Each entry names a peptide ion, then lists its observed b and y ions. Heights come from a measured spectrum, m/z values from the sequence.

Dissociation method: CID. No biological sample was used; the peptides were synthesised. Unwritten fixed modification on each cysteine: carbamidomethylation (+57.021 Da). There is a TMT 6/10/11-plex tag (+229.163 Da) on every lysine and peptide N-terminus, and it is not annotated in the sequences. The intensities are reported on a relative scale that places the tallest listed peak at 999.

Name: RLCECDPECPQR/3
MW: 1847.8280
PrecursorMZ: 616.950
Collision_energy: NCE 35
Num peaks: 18
386.271 10 b1
393.682 10 y6 2+
394.718 30 b4 2+
400.230 20 y3
474.733 20 b5 2+
499.355 10 b2
531.211 30 y8 2+
532.247 999 b6 2+
560.261 120 y4
580.773 20 b7 2+
595.732 80 y9 2+
645.294 50 b8 2+
689.304 10 y5
725.310 30 b9 2+
786.356 470 y6
788.429 40 b4
837.865 40 b11 2+
1063.486 20 b6

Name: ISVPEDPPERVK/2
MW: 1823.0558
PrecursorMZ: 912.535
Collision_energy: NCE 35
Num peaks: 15
343.254 30 b1
430.286 20 b2
477.800 20 y6 2+
529.355 70 b3
631.445 20 y3
648.361 20 y9 2+
724.901 20 b11 2+
741.412 20 y11 2+
755.450 20 b5
857.541 30 y5
870.477 829 b6
954.593 999 y6
1295.716 60 y9
1448.795 10 b11
1481.816 30 y11

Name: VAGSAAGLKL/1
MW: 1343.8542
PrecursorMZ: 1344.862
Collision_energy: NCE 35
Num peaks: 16
400.276 10 b2
457.297 30 b3
489.360 100 y2
544.329 70 b4
602.444 50 y3
615.366 100 b5
659.465 180 y4
686.403 130 b6
730.502 140 y5
743.425 230 b7
801.540 80 y6
856.509 240 b8
888.572 60 y7
945.593 190 y8
1016.630 420 y9
1213.767 999 b9

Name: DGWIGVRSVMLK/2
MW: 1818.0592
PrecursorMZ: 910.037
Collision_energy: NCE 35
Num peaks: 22
345.197 30 b1
376.276 180 y1
402.219 10 b2
489.360 30 y2
559.849 60 y8 2+
588.298 20 b3
620.400 30 y3
665.861 20 b10 2+
701.382 20 b4
719.469 20 y4
722.403 20 b11 2+
737.942 999 y11 2+
758.403 10 b5
806.501 40 y5
857.472 20 b6
962.602 10 y6
1013.573 20 b7
1118.692 30 y8
1231.776 10 y9
1330.714 20 b10
1443.798 50 b11
1474.877 30 y11

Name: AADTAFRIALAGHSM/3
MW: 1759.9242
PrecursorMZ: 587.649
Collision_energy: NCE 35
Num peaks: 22
237.090 30 y2
343.668 10 y7 2+
374.149 20 y3
431.171 30 y4
481.766 60 b7 2+
487.271 340 b3
502.208 30 y5
538.309 270 b8 2+
551.795 40 y10 2+
573.827 70 b9 2+
615.292 20 y6
630.369 190 b10 2+
637.837 220 y12 2+
659.356 30 b5
665.888 250 b11 2+
686.329 20 y7
694.398 999 b12 2+
695.351 200 y13 2+
730.869 20 y14 2+
762.928 320 b13 2+
799.413 30 y8
806.425 60 b6

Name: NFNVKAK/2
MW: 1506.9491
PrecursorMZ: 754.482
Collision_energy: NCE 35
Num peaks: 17
344.213 110 b1
376.276 130 y1
447.313 160 y2
452.323 40 y4 2+
491.282 80 b2
509.345 50 y5 2+
531.329 100 b5 2+
566.848 80 b6 2+
582.879 120 y6 2+
605.324 200 b3
704.393 999 b4
804.571 270 y3
903.639 120 y4
1017.682 190 y5
1061.651 160 b5
1132.688 140 b6
1164.750 140 y6

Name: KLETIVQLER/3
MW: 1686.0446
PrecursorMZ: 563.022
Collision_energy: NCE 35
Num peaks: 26
175.119 120 y1
294.218 100 b1 2+
304.162 20 y2
350.760 70 b2 2+
415.281 470 b3 2+
417.246 40 y3
429.756 20 y7 2+
465.805 300 b4 2+
522.347 460 b5 2+
545.304 110 y4
550.819 20 y9 2+
571.881 350 b6 2+
587.428 30 b1
635.910 999 b7 2+
644.373 180 y5
692.452 230 b8 2+
700.512 10 b2
757.457 819 y6
829.555 20 b3
858.504 240 y7
930.602 20 b4
987.547 70 y8
1043.687 40 b5
1100.631 90 y9
1142.755 60 b6
1270.813 10 b7

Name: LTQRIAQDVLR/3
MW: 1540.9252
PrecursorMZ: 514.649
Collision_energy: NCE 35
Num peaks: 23
175.119 100 y1
251.653 10 y4 2+
288.203 20 y2
315.682 20 y5 2+
343.254 40 b1
351.201 30 y6 2+
364.734 140 b4 2+
387.271 460 y3
421.276 20 b5 2+
444.302 60 b2
456.795 40 b6 2+
485.793 20 y8 2+
502.298 60 y4
520.824 40 b7 2+
549.823 20 y9 2+
572.361 30 b3
578.338 999 b8 2+
600.346 60 y10 2+
627.872 320 b9 2+
630.357 80 y5
684.414 230 b10 2+
701.394 120 y6
814.478 80 y7

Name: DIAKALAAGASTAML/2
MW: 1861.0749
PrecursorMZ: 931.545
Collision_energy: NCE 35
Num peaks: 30
345.197 80 b1
458.281 60 b2
522.259 50 y5
529.318 40 b3
571.371 250 b7 2+
606.889 210 b8 2+
635.400 260 b9 2+
650.318 20 y7
667.389 10 y12 2+
670.919 450 b10 2+
702.908 20 y13 2+
714.435 300 b11 2+
721.355 40 y8
759.450 90 y14 2+
764.959 270 b12 2+
792.392 589 y9
800.477 999 b13 2+
865.997 659 b14 2+
886.576 140 b4
905.476 30 y10
957.613 90 b5
1070.697 200 b6
1141.734 210 b7
1212.772 170 b8
1269.793 50 b9
1333.771 30 y12
1340.830 80 b10
1404.808 30 y13
1427.862 30 b11
1517.892 60 y14